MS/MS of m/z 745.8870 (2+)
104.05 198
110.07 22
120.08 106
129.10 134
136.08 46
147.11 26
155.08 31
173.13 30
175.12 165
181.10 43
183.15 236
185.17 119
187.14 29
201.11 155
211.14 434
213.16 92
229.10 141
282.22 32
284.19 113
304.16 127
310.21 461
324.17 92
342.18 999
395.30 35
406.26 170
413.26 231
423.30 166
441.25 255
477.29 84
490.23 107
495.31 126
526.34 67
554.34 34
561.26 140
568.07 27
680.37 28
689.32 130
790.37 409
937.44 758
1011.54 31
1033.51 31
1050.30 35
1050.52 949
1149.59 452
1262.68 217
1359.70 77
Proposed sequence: MPLVLFTQAGEER, 99%
Modified residues: none; Calculated mass: 1489.7599 Da; Precursor mass error: -0.3 ppm; Share of listed intensity explained: 87%; Bond coverage: 11 of 12; Species: Myxococcus xanthus; Observed mass: 1489.759 Da
Assigned peaks:
| m/z | ion |
|---|---|
| 175.12 | y1 |
| 304.16 | y2 |
| 490.23 | y4 |
| 561.26 | y5 |
| 689.32 | y6 |
| 790.37 | y7 |
| 937.44 | y8 |
| 1050.52 | y9 |
| 1149.59 | y10 |
| 1262.68 | y11 |
| 680.37 | y12++ |
| 229.10 | b2 |
| 342.18 | b3 |
| 441.25 | b4 |
| 554.34 | b5 |
| 324.17 | b3-H2O |
| 201.11 | a2 |
| 413.26 | a4 |
| 526.34 | a5 |
| 183.15 | int(PL-CO) |
| 185.17 | int(LV-CO) |
| 211.14 | int(PL) |
| 213.16 | int(LV) |
| 310.21 | int(PLV) |
| 423.30 | int(PLVL) |
| 104.05 | imm(M) |
| 120.08 | imm(F) |

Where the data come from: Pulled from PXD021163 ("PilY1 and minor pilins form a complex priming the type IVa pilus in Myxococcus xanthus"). Origin (species): Myxococcus xanthus DK 1622. Experimental condition: strain: DK1622 derivative. Digestion was done with trypsin. The measurements were made on Q Exactive.